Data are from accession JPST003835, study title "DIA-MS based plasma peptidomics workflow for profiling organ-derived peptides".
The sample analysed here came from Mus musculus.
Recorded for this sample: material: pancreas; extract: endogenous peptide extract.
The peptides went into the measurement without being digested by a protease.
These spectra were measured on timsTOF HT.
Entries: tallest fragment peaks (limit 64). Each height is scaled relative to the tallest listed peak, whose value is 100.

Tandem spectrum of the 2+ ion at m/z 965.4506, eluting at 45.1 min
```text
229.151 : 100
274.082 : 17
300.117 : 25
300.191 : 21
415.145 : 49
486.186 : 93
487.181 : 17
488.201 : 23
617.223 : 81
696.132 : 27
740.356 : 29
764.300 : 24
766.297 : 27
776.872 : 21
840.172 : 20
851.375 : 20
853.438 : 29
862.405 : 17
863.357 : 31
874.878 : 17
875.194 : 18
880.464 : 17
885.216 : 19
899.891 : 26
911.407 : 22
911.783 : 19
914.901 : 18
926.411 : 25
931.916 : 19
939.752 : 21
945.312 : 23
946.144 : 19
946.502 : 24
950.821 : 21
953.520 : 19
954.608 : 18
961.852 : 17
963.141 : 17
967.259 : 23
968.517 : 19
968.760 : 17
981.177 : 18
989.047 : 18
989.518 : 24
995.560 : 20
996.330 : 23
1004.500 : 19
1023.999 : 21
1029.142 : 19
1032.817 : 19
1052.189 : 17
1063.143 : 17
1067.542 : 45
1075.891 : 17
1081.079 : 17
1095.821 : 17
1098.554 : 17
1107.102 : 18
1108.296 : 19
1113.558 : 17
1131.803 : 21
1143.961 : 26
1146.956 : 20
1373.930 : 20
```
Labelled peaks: 229.151: y2 +PI | 300.191: y3 +A | 740.356: y7 | 853.438: y8 +I | 1067.542: y10 +DV | 300.117: b3 +DPS | 415.145: b4 +D | 486.186: b5 +A | 617.223: b6 +M | 764.300: b7 +F | 863.357: b8 +V | 851.375: b16^2+ | 899.891: b17^2+ +P
Top candidate: DPSDAMFVDVIHTDSAPI
Conf.: 99%
PTMs: none; Formula: C84H128N20O30S; Intensity explained: 36%; Cleavages seen: 11 of 17; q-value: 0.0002; Taxon: Mus musculus